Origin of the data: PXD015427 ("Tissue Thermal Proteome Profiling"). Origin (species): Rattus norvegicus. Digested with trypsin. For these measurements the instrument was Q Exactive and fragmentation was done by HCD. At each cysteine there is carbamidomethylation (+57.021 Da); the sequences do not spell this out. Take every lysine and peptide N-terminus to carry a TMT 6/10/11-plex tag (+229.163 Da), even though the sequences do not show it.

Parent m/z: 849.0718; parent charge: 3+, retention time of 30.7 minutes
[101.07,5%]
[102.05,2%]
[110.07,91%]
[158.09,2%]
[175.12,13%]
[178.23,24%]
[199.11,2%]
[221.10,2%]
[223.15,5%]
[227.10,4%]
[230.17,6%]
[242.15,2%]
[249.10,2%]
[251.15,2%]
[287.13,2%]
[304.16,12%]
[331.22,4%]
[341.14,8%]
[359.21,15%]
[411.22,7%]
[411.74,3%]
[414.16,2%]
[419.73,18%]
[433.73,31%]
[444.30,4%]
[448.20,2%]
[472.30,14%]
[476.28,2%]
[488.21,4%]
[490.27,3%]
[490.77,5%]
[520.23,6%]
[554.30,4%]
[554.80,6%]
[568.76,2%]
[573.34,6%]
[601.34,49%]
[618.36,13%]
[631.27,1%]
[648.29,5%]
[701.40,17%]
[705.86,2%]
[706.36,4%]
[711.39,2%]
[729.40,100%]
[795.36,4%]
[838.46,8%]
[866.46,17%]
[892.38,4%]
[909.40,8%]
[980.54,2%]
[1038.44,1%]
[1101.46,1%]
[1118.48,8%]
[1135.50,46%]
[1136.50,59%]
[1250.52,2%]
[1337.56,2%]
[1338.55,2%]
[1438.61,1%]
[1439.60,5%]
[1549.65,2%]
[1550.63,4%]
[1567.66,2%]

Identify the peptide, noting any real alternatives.
ELEQHIQTSDPENFQSEER (confidence 99%)

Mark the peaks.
{"101.07": "immonium Q", "102.05": "immonium E", "110.07": "immonium H", "158.09": "y1-NH3", "175.12": "y1", "199.11": "int. PE-CO", "223.15": "int. HI-CO", "227.10": "int. PE", "230.17": "whole tag", "242.15": "int. IQ", "251.15": "int. HI", "287.13": "y2-NH3", "304.16": "y2", "331.22": "a1", "341.14": "int. PEN", "359.21": "b1", "433.73": "b5²⁺", "444.30": "a2", "472.30": "b2", "488.21": "int. PENF", "490.27": "b6²⁺", "520.23": "y4", "554.30": "b7²⁺", "573.34": "a3", "601.34": "b3", "631.27": "y5-NH3", "648.29": "y5", "701.40": "a4", "705.86": "b10²⁺", "711.39": "b4-H2O", "729.40": "b4", "795.36": "y6", "838.46": "a5", "866.46": "b5", "892.38": "y7-NH3", "909.40": "y7", "1038.44": "y8", "1118.48": "y9-NH3", "1135.50": "y9", "1136.50": "y9 13C", "1250.52": "y10", "1337.56": "y11", "1438.61": "y12", "1549.65": "y13-NH3"}